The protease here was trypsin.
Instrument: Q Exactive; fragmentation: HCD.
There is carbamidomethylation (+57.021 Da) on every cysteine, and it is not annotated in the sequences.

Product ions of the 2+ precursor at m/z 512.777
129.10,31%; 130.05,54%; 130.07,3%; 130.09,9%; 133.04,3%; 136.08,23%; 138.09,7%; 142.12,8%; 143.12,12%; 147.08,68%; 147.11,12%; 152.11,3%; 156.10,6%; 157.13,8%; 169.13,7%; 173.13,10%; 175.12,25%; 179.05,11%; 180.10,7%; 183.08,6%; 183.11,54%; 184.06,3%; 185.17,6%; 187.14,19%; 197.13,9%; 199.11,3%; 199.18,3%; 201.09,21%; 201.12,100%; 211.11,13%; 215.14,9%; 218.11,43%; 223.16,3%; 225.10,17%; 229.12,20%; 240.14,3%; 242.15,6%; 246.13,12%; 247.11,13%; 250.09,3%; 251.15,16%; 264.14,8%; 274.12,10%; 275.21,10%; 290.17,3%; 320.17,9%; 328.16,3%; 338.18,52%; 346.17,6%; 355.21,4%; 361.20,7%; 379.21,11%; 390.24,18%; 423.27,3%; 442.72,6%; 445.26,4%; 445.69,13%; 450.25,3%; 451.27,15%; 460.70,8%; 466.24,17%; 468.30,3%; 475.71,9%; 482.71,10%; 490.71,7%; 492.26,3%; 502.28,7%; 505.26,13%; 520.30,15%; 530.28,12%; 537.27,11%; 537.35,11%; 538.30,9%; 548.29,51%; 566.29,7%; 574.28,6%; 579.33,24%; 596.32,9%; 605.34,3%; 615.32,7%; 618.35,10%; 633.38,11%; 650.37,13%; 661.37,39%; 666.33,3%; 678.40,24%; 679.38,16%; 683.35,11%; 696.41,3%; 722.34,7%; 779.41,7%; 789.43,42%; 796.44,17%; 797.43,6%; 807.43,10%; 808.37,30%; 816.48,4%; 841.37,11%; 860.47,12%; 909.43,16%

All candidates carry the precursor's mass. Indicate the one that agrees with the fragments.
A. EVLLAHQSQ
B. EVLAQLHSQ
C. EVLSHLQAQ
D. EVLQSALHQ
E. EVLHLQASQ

The answer is C.

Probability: 99%
Peak labels: 201.12 -> a2, 147.08 -> y1, 130.05 -> y1-NH3, 338.18 -> internal LSH, 548.29 -> b5-H2O, 218.11 -> y2, 789.43 -> b7-H2O, 661.37 -> b6-H2O, 201.09 -> y2-NH3, 229.12 -> b2, 796.44 -> y7, 466.24 -> internal SHLQ, 679.38 -> b6, 451.27 -> internal LSHL, 211.11 -> b2-H2O, 860.47 -> b8-H2O, 379.21 -> internal HLQ, 683.35 -> y6, 807.43 -> b7, 596.32 -> y5, 320.17 -> internal LSH-H2O, 779.41 -> y7-NH3, 566.29 -> b5, 346.17 -> y3, 328.16 -> y3-H2O, 666.33 -> y6-NH3, 450.25 -> internal HLQA